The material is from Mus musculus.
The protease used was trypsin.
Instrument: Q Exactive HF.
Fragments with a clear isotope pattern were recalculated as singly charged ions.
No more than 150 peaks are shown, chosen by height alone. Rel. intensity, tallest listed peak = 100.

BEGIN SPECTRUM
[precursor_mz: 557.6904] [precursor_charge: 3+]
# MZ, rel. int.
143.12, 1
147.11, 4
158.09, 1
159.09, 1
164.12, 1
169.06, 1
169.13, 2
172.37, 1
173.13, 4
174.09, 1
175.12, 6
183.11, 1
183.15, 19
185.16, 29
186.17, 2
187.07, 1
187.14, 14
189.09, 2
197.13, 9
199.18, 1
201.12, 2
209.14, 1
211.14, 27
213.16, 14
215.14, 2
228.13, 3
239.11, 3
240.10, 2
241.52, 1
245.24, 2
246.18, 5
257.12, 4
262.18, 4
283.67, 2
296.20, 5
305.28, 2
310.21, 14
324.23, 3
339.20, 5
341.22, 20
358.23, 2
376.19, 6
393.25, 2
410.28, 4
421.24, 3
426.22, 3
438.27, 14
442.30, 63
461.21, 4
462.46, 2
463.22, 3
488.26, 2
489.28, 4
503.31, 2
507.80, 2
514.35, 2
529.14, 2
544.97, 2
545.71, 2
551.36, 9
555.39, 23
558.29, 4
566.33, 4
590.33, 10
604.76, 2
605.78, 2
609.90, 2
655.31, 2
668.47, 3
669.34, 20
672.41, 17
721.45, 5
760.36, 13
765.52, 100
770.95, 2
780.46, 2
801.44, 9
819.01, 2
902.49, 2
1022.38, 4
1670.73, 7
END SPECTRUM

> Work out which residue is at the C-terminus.
K (lysine).

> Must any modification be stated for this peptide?
No.

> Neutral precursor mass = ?
That works out to 1670.049 Da: (m/z − 1.00728) × 3.

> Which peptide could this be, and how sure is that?
* VIQPLVQQPILPVVK (99%)

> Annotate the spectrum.
147.11 -> y1, 169.13 -> internal-PV-CO, 173.13 -> y3²⁺, 183.15 -> internal-PL-CO, 185.16 -> a2, 186.17 -> a2 isotope, 197.13 -> internal-PV, 211.14 -> internal-PL, 213.16 -> b2, 228.13 -> internal-VQ, 246.18 -> y2, 257.12 -> internal-QQ, 296.20 -> internal-PVV, 310.21 -> internal-PLV, 324.23 -> internal-PIL, 339.20 -> internal-IQP, 341.22 -> b3, 410.28 -> a4, 421.24 -> b4-NH3, 438.27 -> b4, 442.30 -> y4, 551.36 -> b5, 555.39 -> y5, 566.33 -> internal-PLVQQ, 668.47 -> y6, 765.52 -> y7

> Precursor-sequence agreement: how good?
The m/z should be 557.6904 in theory, so the error is -0.1 ppm.

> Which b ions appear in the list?
b2, b3, b4 and b5.